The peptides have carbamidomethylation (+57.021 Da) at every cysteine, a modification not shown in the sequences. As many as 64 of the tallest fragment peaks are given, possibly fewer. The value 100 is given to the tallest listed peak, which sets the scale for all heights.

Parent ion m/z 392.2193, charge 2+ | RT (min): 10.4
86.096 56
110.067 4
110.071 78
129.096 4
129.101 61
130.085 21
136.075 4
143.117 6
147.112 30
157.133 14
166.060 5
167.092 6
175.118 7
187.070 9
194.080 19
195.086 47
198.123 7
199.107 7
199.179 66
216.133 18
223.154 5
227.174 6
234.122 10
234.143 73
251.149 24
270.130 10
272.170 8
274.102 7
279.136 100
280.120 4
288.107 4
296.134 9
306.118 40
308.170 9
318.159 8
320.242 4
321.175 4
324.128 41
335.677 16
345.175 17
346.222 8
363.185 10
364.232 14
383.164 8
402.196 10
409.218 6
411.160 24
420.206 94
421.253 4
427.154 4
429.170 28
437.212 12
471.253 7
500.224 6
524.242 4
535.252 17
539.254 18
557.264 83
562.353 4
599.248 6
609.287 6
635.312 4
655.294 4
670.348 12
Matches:
1. LLHGESK - high, 99%
Elemental formula: C34H58N10O11 | Theoretical neutral mass: 782.4287 Da | Mass error: -5.9 ppm | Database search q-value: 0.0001 | Order not fixed by the main ion series: none
Peak annotations: 86.096 (immonium L/I), 110.071 (immonium H), 129.101 (y1-H2O), 130.085 (y1-NH3), 147.112 (y1), 167.092 (internal HG-CO), 187.070 (internal GE), 195.086 (internal HG), 199.179 (a2), 216.133 (y2-H2O), 223.154 (internal LH-CO), 227.174 (b2), 234.143 (y2), 251.149 (internal LH), 270.130 (y5-H2O^2), 274.102 (internal GES), 279.136 (y5^2), 306.118 (internal HGE-H2O), 308.170 (internal LHG), 324.128 (internal HGE), 335.677 (y6^2), 345.175 (y3-H2O), 346.222 (b3-H2O), 363.185 (y3), 364.232 (b3), 402.196 (y4-H2O), 411.160 (internal HGES), 420.206 (y4), 421.253 (b4), 437.212 (internal LHGE), 539.254 (y5-H2O), 557.264 (y5), 670.348 (y6)

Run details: The peptides come from proteins digested with trypsin. Note that the data were acquired on Orbitrap Fusion Lumos with HCD fragmentation.